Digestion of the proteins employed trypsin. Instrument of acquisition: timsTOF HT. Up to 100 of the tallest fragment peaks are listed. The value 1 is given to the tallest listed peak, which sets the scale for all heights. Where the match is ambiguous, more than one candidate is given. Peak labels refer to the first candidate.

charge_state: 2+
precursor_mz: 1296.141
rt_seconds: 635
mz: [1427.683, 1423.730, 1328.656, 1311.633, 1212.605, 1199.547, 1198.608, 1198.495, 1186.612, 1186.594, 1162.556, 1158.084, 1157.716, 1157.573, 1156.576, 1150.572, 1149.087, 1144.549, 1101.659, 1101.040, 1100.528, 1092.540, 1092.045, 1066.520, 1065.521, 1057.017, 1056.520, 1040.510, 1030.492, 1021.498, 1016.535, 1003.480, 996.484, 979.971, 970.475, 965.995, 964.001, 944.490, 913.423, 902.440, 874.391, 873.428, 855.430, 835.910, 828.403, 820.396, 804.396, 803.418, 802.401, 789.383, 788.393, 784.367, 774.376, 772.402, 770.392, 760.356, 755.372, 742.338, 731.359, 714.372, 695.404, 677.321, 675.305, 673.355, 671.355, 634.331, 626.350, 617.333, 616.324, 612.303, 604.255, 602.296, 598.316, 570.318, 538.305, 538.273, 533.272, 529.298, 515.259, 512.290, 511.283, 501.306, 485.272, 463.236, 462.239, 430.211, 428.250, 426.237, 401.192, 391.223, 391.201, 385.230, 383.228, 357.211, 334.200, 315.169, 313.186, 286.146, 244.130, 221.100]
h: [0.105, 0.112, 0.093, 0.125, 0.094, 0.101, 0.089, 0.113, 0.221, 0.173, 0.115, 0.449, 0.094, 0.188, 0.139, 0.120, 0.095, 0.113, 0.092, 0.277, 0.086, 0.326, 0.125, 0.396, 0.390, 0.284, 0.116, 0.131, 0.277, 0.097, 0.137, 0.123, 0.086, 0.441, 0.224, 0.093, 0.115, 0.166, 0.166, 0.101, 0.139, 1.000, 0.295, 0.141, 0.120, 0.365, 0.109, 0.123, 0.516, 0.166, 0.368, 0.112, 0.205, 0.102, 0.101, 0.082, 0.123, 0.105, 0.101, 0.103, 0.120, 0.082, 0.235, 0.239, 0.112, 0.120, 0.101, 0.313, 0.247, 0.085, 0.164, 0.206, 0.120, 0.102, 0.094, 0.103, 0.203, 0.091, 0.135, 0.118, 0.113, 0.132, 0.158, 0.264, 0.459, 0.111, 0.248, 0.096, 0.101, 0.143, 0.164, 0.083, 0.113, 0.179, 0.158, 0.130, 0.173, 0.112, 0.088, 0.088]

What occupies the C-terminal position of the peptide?
Methionine, i.e. M.

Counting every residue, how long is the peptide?
It contains 27 residues.

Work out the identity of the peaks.
244.130: int(TAA); 313.186: int(AAIG); 357.211: b4; 391.201: y4; 428.250: b5; 430.211: int(WTAA); 462.239: y5; 501.306: a6; 511.283: b6-H2O; 529.298: b6; 533.272: y6; 598.316: b7-H2O; 616.324: b7; 634.331: y7; 673.355: b8; 802.401: b9; 820.396: y8; 855.430: b10-H2O; 873.428: b10; 970.475: b11; 1065.521: y11; 1066.520: y11 M+1; 1198.608: b13; 1427.683: b15

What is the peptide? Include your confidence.
ITAAATSGEAPDITQVGSTWTAAIGAM
Confidence: 99%

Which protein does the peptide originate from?
Extracellular solute-binding protein family 1 (Cthe_1020, A3DE73), residues 97 to 123.